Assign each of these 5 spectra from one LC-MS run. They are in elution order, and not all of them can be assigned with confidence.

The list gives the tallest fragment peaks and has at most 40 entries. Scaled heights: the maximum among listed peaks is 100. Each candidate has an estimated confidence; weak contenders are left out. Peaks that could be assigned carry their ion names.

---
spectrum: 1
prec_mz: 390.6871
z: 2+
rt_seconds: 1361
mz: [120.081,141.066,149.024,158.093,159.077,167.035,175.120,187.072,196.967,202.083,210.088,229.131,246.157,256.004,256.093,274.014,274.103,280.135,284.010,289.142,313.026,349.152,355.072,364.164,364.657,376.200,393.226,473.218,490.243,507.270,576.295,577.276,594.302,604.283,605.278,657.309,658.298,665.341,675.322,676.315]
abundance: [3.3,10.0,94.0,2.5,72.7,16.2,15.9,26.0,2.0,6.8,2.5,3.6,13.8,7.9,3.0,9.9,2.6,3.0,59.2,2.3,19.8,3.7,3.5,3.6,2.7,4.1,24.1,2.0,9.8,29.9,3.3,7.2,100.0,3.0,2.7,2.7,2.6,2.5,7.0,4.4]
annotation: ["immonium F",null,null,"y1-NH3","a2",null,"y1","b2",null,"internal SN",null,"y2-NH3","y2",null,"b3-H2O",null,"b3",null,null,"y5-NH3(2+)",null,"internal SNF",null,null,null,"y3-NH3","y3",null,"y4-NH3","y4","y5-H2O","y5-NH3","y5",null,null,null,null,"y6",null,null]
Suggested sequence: DASNFAR
Conf.: 0.99
Alternatives: none
Mods: none; Intensity explained: 57%; From protein: Pancreatic triacylglycerol lipase (PNLIP, P16233); Species: Homo sapiens; Neutral mass: 779.360 Da; Order not fixed by the main ion series: none

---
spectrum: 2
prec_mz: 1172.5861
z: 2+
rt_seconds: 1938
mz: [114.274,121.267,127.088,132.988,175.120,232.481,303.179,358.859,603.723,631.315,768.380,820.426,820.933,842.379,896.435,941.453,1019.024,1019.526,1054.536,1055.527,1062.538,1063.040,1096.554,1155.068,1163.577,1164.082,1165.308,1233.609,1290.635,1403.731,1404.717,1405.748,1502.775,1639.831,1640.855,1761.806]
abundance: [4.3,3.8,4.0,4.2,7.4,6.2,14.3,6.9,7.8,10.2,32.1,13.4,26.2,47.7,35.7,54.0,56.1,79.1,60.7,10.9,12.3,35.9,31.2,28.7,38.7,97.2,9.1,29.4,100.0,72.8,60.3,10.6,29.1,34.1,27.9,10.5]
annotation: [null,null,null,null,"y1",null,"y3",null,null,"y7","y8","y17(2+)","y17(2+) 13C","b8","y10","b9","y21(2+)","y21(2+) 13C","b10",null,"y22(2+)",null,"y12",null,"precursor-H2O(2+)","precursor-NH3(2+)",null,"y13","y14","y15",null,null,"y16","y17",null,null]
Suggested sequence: GYSPSNVHVIGHSLGAHAAGEAGR
Conf.: 0.99
Alternatives: none
Mods: none; Intensity explained: 79%; From protein: Pancreatic triacylglycerol lipase (PNLIP, P16233); Species: Homo sapiens; Neutral mass: 2343.158 Da; Order not fixed by the main ion series: G1-Y2, P4-V7, S13-L14, G15-A16, A18-E21, A22-G23

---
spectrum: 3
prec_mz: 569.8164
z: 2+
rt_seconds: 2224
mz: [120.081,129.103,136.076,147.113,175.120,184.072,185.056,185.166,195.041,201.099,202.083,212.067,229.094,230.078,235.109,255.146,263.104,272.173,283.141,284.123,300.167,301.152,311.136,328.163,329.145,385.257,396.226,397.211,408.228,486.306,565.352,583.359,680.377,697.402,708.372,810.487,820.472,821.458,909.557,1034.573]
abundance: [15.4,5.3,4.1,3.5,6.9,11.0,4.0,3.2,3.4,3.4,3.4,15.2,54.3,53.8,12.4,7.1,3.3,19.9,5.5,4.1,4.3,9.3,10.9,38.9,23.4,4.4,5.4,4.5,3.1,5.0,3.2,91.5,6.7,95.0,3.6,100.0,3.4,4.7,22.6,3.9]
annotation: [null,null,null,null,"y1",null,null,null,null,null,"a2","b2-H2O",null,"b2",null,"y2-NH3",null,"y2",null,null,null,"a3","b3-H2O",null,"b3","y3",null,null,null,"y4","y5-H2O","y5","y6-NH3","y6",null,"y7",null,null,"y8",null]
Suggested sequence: NN[Deamidated]VINPTLPR
Conf.: 0.55
Alternatives: N[Deamidated]NVINPTLPR - 0.40
Same sequence; the site is what is uncertain.
From protein: Pancreatic triacylglycerol lipase (PNLIP, P16233); Species: Homo sapiens; Neutral mass: 1137.618 Da

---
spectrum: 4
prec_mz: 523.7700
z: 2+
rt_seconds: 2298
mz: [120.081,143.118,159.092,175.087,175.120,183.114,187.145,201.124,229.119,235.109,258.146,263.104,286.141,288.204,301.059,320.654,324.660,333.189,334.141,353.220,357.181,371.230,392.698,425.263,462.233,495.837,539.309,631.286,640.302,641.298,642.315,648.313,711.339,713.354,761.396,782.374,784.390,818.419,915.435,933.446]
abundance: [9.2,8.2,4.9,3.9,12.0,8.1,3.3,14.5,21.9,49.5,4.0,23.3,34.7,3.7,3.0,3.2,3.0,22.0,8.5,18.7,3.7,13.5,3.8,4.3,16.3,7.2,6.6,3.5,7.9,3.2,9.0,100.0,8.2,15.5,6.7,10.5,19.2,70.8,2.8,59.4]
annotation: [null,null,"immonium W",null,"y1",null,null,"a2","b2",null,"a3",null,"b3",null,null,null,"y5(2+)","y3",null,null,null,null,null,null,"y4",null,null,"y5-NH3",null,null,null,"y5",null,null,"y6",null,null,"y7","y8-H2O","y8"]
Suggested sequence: IDGIWEGTR
Conf.: 0.99
Alternatives: none
Mods: none; Intensity explained: 60%; From protein: Pancreatic triacylglycerol lipase (PNLIP, P16233); Species: Homo sapiens; Neutral mass: 1045.525 Da; Order not fixed by the main ion series: G7-T8

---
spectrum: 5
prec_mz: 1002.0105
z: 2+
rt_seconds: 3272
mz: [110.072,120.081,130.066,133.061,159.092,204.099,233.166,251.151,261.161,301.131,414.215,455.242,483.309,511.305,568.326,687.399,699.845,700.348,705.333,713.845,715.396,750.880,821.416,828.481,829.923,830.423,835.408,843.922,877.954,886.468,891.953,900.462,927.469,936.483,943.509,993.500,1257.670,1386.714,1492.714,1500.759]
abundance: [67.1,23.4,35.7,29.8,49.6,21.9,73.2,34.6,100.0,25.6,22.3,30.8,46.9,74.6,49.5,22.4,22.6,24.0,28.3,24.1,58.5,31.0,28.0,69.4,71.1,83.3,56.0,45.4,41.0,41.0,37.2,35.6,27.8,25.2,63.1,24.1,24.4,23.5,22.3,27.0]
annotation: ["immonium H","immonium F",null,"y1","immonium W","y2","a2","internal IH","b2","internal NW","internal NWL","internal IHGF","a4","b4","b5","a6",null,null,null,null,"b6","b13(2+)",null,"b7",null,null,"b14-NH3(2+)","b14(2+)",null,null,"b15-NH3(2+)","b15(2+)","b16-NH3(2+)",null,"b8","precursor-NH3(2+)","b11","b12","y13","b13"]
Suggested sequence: FIIHGFIDKGEENWLAN
Conf.: 0.99
Alternatives: none
Mods: none; Intensity explained: 74%; From protein: Pancreatic triacylglycerol lipase (PNLIP, P16233); Species: Homo sapiens; Neutral mass: 2002.006 Da; Order not fixed by the main ion series: F1-I2, I3-H4, K9-E11

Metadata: The sample is from Homo sapiens. The data were collected using HCD fragmentation.